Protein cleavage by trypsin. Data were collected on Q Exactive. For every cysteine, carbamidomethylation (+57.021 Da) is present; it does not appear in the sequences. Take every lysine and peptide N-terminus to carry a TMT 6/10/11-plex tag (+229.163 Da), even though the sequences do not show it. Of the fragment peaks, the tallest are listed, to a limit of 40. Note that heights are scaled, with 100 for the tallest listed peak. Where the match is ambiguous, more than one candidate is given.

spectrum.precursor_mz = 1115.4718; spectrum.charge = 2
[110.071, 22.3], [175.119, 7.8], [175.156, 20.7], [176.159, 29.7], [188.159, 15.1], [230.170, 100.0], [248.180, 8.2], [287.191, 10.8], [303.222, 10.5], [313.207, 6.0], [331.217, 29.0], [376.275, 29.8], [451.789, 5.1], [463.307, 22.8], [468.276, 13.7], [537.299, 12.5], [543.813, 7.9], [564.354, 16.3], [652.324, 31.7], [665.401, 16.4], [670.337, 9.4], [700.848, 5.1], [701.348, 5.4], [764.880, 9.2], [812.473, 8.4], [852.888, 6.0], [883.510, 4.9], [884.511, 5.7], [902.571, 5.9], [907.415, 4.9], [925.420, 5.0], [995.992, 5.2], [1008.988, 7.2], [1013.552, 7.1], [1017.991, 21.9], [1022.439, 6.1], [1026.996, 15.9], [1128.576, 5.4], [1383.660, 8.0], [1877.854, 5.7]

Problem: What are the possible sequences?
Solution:
- THS(+79.97)DAS(+79.97)DDEAFTTSK, high, 98%

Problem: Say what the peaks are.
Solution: 110.07 = imm. H, 230.17 = intact tag, 303.22 = a1, 331.22 = b1, 376.28 = y1, 463.31 = y2, 468.28 = b2, 537.30 = b3-H3PO4, 564.35 = y3, 652.32 = b4-H3PO4, 665.40 = y4, 812.47 = y5, 883.51 = y6

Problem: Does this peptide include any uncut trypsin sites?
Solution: There are none.

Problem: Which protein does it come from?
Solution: Rho GTPase-activating protein 5 (ARHGAP5, Q13017), residues 1171 to 1185.

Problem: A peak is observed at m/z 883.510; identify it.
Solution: Peak at m/z 883.510, assigned y6: the last 6 residues (AFTTSK), charge 1+.